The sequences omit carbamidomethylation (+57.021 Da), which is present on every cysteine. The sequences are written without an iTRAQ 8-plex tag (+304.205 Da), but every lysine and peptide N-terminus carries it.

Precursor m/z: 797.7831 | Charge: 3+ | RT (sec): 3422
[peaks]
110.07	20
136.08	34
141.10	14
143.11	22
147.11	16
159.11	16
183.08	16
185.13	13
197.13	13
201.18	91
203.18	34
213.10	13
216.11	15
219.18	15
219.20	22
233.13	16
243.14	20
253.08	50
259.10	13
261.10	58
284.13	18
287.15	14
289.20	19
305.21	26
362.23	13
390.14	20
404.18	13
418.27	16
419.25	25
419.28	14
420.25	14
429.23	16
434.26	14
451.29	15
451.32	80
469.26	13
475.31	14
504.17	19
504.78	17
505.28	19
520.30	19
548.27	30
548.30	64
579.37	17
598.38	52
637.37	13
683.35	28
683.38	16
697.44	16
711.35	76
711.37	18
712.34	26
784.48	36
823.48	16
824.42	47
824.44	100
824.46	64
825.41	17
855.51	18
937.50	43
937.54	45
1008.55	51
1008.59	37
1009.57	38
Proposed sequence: NEYLLALEATNASVFK
Reliability: near certain, 99%
Alternative assignments: n/a
Formula: C95[13C]14H175N25[15N]2O32; Share of listed intensity explained: 31%; Backbone bonds with an ion: 9 of 15; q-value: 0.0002; Protein: SLIT-ROBO Rho GTPase-activating protein 2 (Srgap2, D4A208)
Peak identities:
ion	m/z
immonium Y	136.08
tag ion	305.21
b1	419.25
y1	451.32
a2	520.30
b2	548.30
y2	598.38
a3	683.35
y10-H2O²⁺	683.38
y3	697.44
b3	711.37
y4	784.48
b4	824.44
b5	937.54

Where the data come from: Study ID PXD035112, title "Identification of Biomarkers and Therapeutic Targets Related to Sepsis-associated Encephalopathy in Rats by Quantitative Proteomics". Source species: Rattus norvegicus. Sample conditions: strain: Sprague-Dawley; material: whole brain tissue; time: 24 h after surgery; mixed groups: cecal ligation and puncture sepsis and sham surgery. The digesting enzyme was trypsin. The mass spectrometer used for acquisition was TripleTOF 5600.